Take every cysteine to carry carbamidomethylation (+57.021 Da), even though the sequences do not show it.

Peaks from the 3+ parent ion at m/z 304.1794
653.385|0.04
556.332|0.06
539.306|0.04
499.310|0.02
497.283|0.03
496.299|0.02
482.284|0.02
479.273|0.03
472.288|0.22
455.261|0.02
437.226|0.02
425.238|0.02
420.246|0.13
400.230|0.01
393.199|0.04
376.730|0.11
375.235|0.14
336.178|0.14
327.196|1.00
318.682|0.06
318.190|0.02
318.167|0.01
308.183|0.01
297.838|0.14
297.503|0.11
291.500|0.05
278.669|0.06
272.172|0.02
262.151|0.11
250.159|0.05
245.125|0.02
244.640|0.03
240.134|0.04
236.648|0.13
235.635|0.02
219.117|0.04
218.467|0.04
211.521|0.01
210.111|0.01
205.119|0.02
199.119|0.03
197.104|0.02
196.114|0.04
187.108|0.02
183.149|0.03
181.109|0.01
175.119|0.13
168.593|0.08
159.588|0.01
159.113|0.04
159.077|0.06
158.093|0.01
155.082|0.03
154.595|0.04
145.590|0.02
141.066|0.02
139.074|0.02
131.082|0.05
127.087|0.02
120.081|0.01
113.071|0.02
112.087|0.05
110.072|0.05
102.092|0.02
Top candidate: ASVPGPARR, 99%
Elemental formula: C38H67N15O11
Cleavages seen: 6 of 8
Measured neutral mass: 909.516 Da
Residues whose order the peaks leave open: P6-R8
Peak labels:
653.385|0.04 (y6)
556.332|0.06 (y5)
539.306|0.04 (y5-NH3)
499.310|0.02 (y4)
497.283|0.03 (?)
496.299|0.02 (?)
482.284|0.02 (y4-NH3)
479.273|0.03 (int. PGPAR)
472.288|0.22 (?)
455.261|0.02 (?)
437.226|0.02 (?)
425.238|0.02 (?)
420.246|0.13 (y8^2+)
400.230|0.01 (?)
393.199|0.04 (?)
376.730|0.11 (y7^2+)
375.235|0.14 (?)
336.178|0.14 (?)
327.196|1.00 (y6^2+)
318.682|0.06 (y6-NH3^2+)
318.190|0.02 (?)
318.167|0.01 (?)
308.183|0.01 (?)
297.838|0.14 (?)
297.503|0.11 (?)
291.500|0.05 (?)
278.669|0.06 (y5^2+)
272.172|0.02 (?)
262.151|0.11 (?)
250.159|0.05 (y4^2+)
245.125|0.02 (?)
244.640|0.03 (?)
240.134|0.04 (b3-H2O)
236.648|0.13 (?)
235.635|0.02 (?)
219.117|0.04 (?)
218.467|0.04 (y6^3+)
211.521|0.01 (?)
210.111|0.01 (?)
205.119|0.02 (?)
199.119|0.03 (?)
197.104|0.02 (?)
196.114|0.04 (?)
187.108|0.02 (int. SV)
183.149|0.03 (?)
181.109|0.01 (?)
175.119|0.13 (y1)
168.593|0.08 (?)
159.588|0.01 (?)
159.113|0.04 (int. SV-CO)
159.077|0.06 (b2)
158.093|0.01 (y1-NH3)
155.082|0.03 (int. PG)
154.595|0.04 (?)
145.590|0.02 (?)
141.066|0.02 (b2-H2O)
139.074|0.02 (?)
131.082|0.05 (a2)
127.087|0.02 (int. PG-CO)
120.081|0.01 (?)
113.071|0.02 (?)
112.087|0.05 (R-NH3 immonium)
110.072|0.05 (?)
102.092|0.02 (?)

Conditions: Taxon: Homo sapiens. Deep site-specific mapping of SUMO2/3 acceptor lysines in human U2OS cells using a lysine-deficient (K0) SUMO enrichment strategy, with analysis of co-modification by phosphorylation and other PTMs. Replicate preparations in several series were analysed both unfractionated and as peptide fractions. Conditions of this sample: strain: U2OS; material: cells; method: Q Exactive HF; fraction: F6. Peptides were generated by digestion with trypsin. Ions fragmented via HCD.